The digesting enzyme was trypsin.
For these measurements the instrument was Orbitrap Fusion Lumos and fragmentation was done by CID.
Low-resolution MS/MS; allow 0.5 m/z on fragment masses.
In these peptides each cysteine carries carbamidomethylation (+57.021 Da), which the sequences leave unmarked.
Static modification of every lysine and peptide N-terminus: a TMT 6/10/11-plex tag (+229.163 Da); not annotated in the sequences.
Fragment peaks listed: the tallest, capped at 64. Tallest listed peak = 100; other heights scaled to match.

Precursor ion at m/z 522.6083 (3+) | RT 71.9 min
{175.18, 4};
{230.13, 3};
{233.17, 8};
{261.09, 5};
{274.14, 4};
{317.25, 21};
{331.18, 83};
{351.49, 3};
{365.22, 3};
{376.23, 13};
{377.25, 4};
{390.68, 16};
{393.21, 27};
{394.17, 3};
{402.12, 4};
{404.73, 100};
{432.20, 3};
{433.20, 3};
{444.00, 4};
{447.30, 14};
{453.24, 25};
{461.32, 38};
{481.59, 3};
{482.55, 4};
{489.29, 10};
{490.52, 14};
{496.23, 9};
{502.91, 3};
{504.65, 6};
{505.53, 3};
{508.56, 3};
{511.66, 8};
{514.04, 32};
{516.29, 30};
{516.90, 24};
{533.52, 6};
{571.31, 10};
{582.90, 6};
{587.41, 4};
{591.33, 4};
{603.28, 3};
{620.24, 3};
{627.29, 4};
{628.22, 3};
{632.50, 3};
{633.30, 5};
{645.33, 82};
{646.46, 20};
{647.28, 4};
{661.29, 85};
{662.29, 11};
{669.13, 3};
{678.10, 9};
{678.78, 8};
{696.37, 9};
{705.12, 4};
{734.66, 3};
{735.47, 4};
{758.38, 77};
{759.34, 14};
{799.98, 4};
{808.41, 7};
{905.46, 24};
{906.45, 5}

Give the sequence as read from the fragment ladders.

Taking the precursor at m/z 522.6083 with its charge of 3+, we get a neutral mass of 1564.803 Da.

Take water plus a proton (19.018) as the start and read the y series from the C-terminus:
y1 175.18: +156.16 = R
y2 274.14: +98.96 = V
y4 516.29: +242.15 = a gap that fits E + L/I, or N + Q (order open)
y5 645.33: +129.04 = E
y6 758.38: +113.05 = L/I
y7 905.46: +147.08 = F
Interval from the last y ion to the full peptide (MH+): 660.35 = a gap, not read here

The b series is read from the N-terminus and starts from a proton (1.007):
b1 393.21: +392.20 = Y with the terminal +229.16
b3 661.29: +268.08 = a gap that fits H + M (order open)
b4 808.41: +147.12 = F

These steps get as far as Y[268.08 Da]FLE[242.15 Da]VR, leaving the gaps open. L stands for leucine or isoleucine, which have the same mass.

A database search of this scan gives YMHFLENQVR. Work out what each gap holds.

The gap of 268.08 is MH, calculated 268.099.
The gap of 242.15 is NQ, calculated 242.102.
Calculated mass 1564.802 Da; observed 1564.803 Da.

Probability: 99%
Ions assigned: 175.18 = y1, 274.14 = y2, 331.18 = b3 2+, 365.22 = a1, 393.21 = b1, 394.17 = b1 iso1, 404.73 = b4 2+, 453.24 = y7 2+, 461.32 = b5 2+, 496.23 = a2, 516.29 = y4, 582.90 = b7 2+, 587.41 = y9 2+, 627.29 = y5-H2O, 633.30 = a3, 645.33 = y5, 646.46 = y5 iso1, 661.29 = b3, 662.29 = b3 iso1, 696.37 = b9 2+, 758.38 = y6, 759.34 = y6 iso1, 808.41 = b4, 905.46 = y7, 906.45 = y7 iso1